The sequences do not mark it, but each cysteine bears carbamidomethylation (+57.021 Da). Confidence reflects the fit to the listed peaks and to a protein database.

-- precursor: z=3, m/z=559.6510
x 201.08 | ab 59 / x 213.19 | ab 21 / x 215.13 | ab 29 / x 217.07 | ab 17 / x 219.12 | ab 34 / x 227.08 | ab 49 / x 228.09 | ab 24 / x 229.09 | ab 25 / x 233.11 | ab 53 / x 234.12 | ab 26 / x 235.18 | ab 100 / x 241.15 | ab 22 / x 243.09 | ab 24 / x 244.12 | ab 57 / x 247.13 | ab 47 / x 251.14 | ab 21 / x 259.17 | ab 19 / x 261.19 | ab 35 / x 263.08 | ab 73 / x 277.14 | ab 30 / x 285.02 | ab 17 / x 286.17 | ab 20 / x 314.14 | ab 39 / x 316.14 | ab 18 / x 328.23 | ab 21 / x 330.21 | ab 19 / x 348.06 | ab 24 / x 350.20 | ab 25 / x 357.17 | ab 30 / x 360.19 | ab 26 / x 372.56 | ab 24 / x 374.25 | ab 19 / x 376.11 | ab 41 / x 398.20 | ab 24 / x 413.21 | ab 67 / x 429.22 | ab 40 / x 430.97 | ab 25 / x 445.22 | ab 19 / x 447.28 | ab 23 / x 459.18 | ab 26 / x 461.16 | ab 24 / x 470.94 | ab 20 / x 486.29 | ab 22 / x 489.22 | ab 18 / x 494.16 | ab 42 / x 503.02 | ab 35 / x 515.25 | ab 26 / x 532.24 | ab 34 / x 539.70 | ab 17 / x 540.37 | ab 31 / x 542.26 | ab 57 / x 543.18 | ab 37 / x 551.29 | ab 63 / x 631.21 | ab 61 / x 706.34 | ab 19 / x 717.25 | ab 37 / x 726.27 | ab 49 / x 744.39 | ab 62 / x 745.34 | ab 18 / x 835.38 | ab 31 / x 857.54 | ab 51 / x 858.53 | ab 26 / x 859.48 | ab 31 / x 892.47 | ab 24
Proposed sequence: LIEENPFQLVHLPK
Probability: 0.90
PTMs: none
Precursor error: +0.9 ppm
Bonds covered: 6 of 13
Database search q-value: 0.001
Protein match: Tyrosine recombinase XerC (xerC, P39776)
Observed mass: 1675.931 Da
What each peak is:
ion	m/z
b2	227.08
y2	244.12
a3 or y8+++	328.23
y3	357.17
b8++	486.29
y4	494.16
y9++	539.70
y6	706.34
b12++	717.25
y12++	726.27

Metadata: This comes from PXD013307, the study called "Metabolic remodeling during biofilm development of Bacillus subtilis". Sample species: Bacillus subtilis subsp. subtilis NCIB 3610 = ATCC 6051 = DSM 10. Recorded for this sample: strain: NCIB 3610; material: pellicle biofilm cells; time: 28 h. Enzyme used for proteolysis: trypsin. Precursors were fragmented using HCD. MS2 resolution: low (0.5 m/z tolerance).